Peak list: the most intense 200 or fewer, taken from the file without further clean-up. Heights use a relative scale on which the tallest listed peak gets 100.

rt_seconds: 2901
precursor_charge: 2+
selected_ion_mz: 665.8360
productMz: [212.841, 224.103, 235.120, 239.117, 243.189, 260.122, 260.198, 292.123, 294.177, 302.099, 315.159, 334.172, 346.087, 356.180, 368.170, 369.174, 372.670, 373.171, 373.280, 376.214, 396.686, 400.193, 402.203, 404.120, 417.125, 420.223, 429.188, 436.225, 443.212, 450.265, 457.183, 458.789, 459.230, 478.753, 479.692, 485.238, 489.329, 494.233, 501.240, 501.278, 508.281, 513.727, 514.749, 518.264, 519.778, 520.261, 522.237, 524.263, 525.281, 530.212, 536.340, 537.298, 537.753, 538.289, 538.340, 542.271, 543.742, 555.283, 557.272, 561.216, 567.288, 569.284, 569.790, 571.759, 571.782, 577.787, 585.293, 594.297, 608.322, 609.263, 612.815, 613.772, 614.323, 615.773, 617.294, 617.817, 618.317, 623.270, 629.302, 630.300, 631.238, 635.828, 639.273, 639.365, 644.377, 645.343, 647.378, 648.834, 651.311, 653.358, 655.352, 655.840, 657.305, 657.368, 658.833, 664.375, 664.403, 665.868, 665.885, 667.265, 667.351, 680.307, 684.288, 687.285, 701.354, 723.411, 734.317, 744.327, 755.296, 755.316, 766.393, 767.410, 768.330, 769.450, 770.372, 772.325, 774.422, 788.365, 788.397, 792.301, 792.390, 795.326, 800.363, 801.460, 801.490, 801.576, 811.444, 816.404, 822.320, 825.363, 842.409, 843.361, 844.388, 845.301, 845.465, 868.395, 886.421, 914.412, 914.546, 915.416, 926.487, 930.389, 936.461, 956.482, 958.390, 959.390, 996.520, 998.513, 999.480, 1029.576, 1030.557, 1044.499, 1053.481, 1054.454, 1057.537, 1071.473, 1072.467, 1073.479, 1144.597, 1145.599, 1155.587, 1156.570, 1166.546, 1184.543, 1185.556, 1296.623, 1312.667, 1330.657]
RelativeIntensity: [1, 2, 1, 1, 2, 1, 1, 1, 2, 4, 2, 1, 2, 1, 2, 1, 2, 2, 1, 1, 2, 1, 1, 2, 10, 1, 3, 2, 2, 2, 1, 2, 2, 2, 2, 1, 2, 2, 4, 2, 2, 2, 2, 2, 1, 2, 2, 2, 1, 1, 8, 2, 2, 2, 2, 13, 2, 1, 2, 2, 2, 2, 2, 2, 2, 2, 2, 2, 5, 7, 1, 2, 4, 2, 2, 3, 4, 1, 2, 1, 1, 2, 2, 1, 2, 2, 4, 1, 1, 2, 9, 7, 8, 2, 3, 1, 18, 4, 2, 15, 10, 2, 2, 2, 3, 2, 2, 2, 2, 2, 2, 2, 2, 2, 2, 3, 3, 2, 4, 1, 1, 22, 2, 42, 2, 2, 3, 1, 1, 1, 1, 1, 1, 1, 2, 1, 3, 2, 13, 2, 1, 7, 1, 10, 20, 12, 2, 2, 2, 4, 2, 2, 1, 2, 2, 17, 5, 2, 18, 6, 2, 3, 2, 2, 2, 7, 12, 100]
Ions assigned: 260.198 = y2, 373.280 = y3, 536.340 = y4, 801.460 = y6, 914.546 = y7, 1029.576 = y8, 1144.597 = y9, 608.322 = y10^2, 302.099 = b3, 417.125 = b4, 530.212 = b5, 795.326 = b7, 958.390 = b8, 1071.473 = b9, 647.378 = y5-NH3, 1054.454 = b9-NH3, 1166.546 = b10-H2O, 930.389 = a8, 1330.657 = prec, 429.188 = HQY internal, 494.233 = DIHQ internal, 542.271 = IHQY internal, 959.390 = b8+i, 1072.467 = b9+i, 1073.479 = b9+2i, 1145.599 = y9+i
Best hit: DADDIHQYLLK
Estimated probability: 99%
Modifications: none
Precursor error: +0.7 ppm
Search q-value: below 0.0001
Neutral mass: 1329.657 Da
Residues the ladder does not order: H6-Q7, L10-K11

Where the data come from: Digested with trypsin. Run on timsTOF Pro.